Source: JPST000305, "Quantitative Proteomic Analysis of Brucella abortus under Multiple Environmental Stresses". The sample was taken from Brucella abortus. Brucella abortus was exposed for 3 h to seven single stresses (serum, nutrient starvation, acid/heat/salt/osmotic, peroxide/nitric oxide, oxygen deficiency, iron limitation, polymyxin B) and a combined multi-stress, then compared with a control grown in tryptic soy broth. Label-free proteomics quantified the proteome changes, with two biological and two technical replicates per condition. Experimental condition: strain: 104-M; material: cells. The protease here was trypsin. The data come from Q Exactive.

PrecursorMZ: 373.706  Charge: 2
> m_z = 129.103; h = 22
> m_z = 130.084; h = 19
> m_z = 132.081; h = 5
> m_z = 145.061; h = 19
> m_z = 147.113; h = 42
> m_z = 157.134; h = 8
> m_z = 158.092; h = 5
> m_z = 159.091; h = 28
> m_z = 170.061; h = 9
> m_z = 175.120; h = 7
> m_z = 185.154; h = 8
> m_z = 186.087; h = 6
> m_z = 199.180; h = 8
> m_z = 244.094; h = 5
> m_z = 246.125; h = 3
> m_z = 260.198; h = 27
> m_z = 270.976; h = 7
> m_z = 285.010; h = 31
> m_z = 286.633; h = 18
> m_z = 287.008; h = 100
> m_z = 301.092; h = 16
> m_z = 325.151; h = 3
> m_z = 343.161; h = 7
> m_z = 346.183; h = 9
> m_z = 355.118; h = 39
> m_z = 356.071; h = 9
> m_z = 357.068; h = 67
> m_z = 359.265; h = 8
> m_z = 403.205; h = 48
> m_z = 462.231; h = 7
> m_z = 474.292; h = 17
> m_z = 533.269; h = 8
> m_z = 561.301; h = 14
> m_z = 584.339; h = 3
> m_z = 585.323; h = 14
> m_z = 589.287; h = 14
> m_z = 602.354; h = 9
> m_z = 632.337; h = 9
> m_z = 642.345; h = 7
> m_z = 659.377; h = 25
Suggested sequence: SGQDVLK
Confidence: 99%
Not ruled out: none
Elemental formula: C31H55N9O12 | Theoretical neutral mass: 745.3970 Da | Backbone bonds with an ion: 6 of 6 | Neutral mass: 745.397 Da
Assignments:
y_1-H2O: 129.103
y_1-NH3: 130.084
b_2: 145.061
y_1: 147.113
y_2: 260.198
int(QDV): 343.161
y_3: 359.265
y_4: 474.292
y_5-H2O: 584.339
y_5-NH3: 585.323
y_5: 602.354
y_6-NH3: 642.345
y_6: 659.377